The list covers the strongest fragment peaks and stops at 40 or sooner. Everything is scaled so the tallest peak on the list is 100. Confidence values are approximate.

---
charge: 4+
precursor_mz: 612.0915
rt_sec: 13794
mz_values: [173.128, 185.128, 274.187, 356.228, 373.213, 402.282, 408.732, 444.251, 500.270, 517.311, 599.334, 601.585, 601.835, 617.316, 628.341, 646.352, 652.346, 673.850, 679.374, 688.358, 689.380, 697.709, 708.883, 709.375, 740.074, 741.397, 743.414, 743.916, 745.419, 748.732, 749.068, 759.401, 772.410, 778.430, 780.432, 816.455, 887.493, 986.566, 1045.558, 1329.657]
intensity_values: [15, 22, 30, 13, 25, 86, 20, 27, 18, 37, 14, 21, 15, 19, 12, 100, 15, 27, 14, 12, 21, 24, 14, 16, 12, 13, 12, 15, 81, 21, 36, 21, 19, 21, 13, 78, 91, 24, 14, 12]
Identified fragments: 402.282 (y_3) | 517.311 (y_4) | 646.352 (y_5) | 745.419 (y_6) | 373.213 (y_6(2+)) | 816.455 (y_7) | 408.732 (y_7(2+)) | 887.493 (y_8) | 444.251 (y_8(2+)) | 986.566 (y_9) | 679.374 (y_12(2+)) | 743.414 (y_13(2+)) | 1045.558 (y_18(2+)) | 740.074 (y_19(3+)) | 356.228 (b_3) | 673.850 (b_11(2+)) | 628.341 (y_5-18) | 1329.657 (b_11-17) | 500.270 (LKEE internal) | 743.916 (y_13(2+) 13C)
Likeliest peptide: [Carbamyl]-IAKESQFLKEELVAAVEDVRK [0.99]
Chemical formula: C108H181N29O35
Error: +3.8 ppm
Backbone bonds with an ion: 12 of 20
Source protein: Catenin alpha-1 (CTNNA1, P35221)
Organism: Homo sapiens
Order not fixed by the main ion series: I1-A2, E4-L8, V19-K21

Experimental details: The sample was prepared from Homo sapiens. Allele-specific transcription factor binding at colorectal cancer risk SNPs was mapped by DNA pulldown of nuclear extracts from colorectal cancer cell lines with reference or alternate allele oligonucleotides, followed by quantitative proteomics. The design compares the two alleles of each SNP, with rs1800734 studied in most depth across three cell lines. Sample details: strain: LoVo. The proteins underwent trypsin digestion. Fragmentation mode: HCD.